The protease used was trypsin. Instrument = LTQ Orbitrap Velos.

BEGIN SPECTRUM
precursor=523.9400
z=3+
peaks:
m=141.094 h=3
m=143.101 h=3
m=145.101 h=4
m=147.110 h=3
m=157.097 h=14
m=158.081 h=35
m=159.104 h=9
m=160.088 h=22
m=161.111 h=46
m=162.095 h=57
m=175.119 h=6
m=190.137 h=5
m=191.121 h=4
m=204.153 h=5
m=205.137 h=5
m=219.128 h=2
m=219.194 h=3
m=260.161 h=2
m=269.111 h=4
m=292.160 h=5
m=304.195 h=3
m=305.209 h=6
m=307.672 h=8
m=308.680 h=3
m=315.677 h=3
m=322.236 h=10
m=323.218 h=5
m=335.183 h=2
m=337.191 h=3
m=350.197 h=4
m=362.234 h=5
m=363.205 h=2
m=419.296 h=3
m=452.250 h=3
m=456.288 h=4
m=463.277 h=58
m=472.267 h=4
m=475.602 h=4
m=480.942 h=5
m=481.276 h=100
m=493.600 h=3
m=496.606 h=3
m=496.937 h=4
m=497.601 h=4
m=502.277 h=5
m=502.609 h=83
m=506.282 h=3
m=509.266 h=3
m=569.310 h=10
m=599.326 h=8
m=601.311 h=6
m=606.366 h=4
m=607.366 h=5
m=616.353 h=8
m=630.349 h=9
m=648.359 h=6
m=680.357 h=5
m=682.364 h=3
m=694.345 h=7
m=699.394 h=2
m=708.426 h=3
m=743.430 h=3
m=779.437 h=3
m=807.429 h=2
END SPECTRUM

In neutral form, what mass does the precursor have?
1568.798 Da [(m/z − 1.00728) × 3].

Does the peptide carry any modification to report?
Yes. Reportable: an iTRAQ 8-plex tag on the N-terminus, oxidation on M2 and oxidation on M6.

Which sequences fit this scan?
(+304.21)-GM(+15.99)GQIM(+15.99)PTSRR (0.99)

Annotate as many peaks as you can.
175.12	y1
308.68	y5 2+
362.23	b1
481.28	a2
502.28	y4-NH3
502.61	precursor-CH4SO 3+
509.27	b2
599.33	y5-NH3
616.35	y5
630.35	b4-CH4SO
694.35	b4
699.39	y6-CH4SO
743.43	b5-CH4SO
779.44	a5
807.43	b5

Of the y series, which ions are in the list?
y1 and y5.

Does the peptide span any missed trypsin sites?
1 missed: after R10.